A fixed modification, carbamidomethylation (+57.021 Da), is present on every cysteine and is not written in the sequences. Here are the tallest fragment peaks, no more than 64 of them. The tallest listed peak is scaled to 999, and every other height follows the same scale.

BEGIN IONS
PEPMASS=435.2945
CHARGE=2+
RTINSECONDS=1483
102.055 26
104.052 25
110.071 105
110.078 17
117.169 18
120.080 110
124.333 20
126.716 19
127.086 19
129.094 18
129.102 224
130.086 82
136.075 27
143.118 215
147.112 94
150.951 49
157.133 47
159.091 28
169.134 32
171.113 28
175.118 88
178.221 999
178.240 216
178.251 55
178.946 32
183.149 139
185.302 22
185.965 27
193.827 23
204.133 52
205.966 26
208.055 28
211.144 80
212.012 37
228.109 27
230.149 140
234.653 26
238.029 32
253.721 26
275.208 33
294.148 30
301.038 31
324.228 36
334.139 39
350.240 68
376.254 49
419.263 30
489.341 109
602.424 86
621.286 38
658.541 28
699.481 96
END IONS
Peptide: AVPLLTKK - near certain
Modified residues: none
Monoisotopic mass: 868.5746 Da
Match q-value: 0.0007
Precursor neutral mass: 868.574 Da
Order not shown by the fragments: A1-V2
Assignments: 129.10 y1-H2O; 143.12 a2; 489.34 y4; 699.48 y6; 147.11 y1; 602.42 y5; 130.09 y1-NH3; 350.24 y6++; 376.25 y3; 324.23 internal-PLL; 275.21 y2; 171.11 b2

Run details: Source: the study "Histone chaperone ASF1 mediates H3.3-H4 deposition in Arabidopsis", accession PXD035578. Organism(s): Arabidopsis thaliana. Protein cleavage by trypsin. The fragments were produced by HCD.